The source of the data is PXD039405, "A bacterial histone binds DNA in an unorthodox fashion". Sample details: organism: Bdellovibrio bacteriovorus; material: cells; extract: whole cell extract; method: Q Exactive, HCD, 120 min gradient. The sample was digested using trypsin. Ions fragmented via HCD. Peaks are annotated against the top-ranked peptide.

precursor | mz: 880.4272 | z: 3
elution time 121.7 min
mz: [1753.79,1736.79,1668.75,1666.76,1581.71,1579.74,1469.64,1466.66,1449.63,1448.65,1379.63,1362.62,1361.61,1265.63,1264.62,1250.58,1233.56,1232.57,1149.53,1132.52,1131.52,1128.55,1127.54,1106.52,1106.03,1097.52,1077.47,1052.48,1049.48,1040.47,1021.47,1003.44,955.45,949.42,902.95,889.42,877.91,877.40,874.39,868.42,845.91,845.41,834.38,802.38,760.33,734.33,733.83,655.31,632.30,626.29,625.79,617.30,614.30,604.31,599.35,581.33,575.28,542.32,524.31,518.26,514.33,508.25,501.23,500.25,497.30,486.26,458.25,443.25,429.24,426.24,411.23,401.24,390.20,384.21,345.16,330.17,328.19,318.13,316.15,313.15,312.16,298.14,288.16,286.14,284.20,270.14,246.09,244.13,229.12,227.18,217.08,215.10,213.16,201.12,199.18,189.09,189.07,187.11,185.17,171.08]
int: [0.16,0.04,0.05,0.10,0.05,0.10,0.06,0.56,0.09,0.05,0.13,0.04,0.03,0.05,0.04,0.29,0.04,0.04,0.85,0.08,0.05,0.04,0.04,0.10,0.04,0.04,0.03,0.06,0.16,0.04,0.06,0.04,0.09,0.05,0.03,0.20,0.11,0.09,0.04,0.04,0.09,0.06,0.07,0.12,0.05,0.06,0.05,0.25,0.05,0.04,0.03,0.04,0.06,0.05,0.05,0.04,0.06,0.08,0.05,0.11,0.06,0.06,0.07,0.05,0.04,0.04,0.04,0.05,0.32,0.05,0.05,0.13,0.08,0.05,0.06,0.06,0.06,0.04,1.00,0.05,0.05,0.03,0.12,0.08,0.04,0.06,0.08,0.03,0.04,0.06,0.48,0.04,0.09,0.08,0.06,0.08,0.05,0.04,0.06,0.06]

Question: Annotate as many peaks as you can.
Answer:
mz,ion
185.17,VL-28 internal
187.11,VS internal
189.07,GM internal
189.09,a2
199.18,LL-28 internal
201.12,SI internal
213.16,VL internal
215.10,DV internal
217.08,b2
227.18,LL internal
244.13,GVS internal
246.09,GMG internal
284.20,LLG internal
288.16,a3
298.14,b3-18
312.16,ISE-18 internal
316.15,b3
318.13,SET internal
328.19,DVL internal
330.17,ISE internal
345.16,GMGV internal
390.20,y3
401.24,a4
411.23,b4-18
429.24,b4
500.25,y4-18
501.23,y4-17
514.33,a5
518.26,y4
524.31,b5-18
542.32,b5
575.28,y9^2
581.33,b6-18
599.35,b6
625.79,y10^2
626.29,y10^2 M+1
655.31,y5
733.83,y12^2
734.33,y12^2 M+1
802.38,y6
877.40,y15^2
877.91,y15^2 M+1
889.42,y7
955.45,y17^2
1040.47,y19-18^2
1049.48,y19^2
1052.48,y8
1106.03,y20^2
1106.52,y20^2 M+1
1131.52,y9-18
1149.53,y9
1232.57,y10-18
1233.56,y10-17
1250.58,y10
1361.61,y11-18
1362.62,y11-18 M+1
1379.63,y11
1448.65,y12-18
1449.63,y12-17
1466.66,y12
1579.74,y13
1666.76,y14
1736.79,y15-17
1753.79,y15

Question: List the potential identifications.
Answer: TDVLLGMGVSSISETPYSFHQNEK (99%)

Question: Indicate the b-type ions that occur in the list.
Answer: b2, b3, b4, b5 and b6.

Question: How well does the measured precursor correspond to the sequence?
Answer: m/z (calc) = 880.4268; error = +0.5 ppm.